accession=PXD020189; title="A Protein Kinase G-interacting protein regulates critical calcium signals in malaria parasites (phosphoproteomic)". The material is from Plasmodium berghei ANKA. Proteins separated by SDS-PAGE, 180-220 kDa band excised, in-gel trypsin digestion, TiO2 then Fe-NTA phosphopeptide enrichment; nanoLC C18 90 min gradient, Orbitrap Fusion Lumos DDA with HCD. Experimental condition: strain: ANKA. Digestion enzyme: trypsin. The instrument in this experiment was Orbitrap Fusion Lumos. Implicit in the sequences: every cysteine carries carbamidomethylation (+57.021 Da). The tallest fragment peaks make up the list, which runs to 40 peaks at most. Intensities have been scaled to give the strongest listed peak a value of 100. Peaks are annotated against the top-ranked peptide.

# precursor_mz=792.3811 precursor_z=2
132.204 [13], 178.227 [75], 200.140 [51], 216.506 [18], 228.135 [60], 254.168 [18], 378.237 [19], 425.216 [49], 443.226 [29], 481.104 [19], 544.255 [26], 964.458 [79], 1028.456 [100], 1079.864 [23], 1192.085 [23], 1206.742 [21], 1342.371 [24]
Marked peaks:
y8: 1028.456
y8-CH4SO: 964.458
b2: 228.135
a2: 200.140
b4-H2O: 425.216
b4: 443.226
Suggested sequence: NLNTIPSNCIYM(ox)K
Reliability: 0.90
Modifications: oxidation on M12
Elemental formula: C67H110N18O22S2
Calculated monoisotopic mass: 1582.7483 Da
Precursor mass error: -0.4 ppm
Bonds covered: 3 of 12
Organism: Plasmodium berghei
Observed mass: 1582.748 Da
Order not fixed by the main ion series: N1-L2, N3-T4, P6-K13